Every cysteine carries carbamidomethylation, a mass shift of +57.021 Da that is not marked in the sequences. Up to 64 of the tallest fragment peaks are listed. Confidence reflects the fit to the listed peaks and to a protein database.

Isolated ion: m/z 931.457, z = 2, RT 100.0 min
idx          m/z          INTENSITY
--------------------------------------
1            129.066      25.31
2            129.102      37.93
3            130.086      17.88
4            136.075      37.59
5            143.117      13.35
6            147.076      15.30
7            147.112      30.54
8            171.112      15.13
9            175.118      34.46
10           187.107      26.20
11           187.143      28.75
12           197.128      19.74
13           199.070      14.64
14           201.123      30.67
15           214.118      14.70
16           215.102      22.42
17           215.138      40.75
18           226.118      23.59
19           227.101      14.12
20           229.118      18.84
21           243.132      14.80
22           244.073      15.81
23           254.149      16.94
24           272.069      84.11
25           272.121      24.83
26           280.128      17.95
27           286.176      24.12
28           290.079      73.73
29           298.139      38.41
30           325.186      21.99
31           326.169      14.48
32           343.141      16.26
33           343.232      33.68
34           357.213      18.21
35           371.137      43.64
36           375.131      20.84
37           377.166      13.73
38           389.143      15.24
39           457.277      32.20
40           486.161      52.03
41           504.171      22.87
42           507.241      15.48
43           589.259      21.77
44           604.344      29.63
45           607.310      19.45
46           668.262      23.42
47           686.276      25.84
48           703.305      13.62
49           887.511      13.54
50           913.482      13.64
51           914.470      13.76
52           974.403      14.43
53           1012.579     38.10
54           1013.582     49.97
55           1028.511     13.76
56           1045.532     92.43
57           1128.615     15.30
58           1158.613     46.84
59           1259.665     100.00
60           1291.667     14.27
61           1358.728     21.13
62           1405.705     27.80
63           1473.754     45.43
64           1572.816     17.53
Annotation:
- 147.112: y1 +K
- 343.232: y3 +PV
- 457.277: y4 +N
- 604.344: y5 +F
- 1045.532: y9
- 1158.613: y10 +I
- 1259.665: y11 +T
- 1358.728: y12 +V
- 1473.754: y13 +N[+0.9840]
- 1572.816: y14 +V
- 290.079: b2 +EC
- 389.143: b3 +V
- 504.171: b4 +N[+0.9840]
- 129.102: y1-18
- 130.086: y1-17
- 913.482: y8-18
- 914.470: y8-17
- 1028.511: y9-17
- 272.069: b2-18
- 371.137: b3-18
- 486.161: b4-18
- 686.276: b6-18
- 187.107: int(VN[+0.9840]-28)
- 187.143: int(TI-28)
- 197.128: int(PV)
- 201.123: int(VT)
- 215.102: int(VN[+0.9840])
- 215.138: int(TI)
- 325.186: int(INP)
- 375.131: int(CVN[+0.9840])
- 589.259: int(PTQ[+0.9840]FN)
Likeliest peptide: ECVN[+0.9840]VTINPTQ[+0.9840]FNPVK
How sure: fairly confident
Not ruled out: ECVN[+0.9840]VTIN[+0.9840]PTQFNPVK - doubtful
These differ only in where the modification sits.
PTMs: deamidation on N4 and deamidation on Q11
Matched intensity: 61%
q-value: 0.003
Precursor neutral mass: 1860.899 Da
Order taken from the database: E1-C2, N8-Q11, P14-V15

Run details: Protein digestion was performed with trypsin. Precursors were fragmented using HCD; instrument: Q Exactive Plus.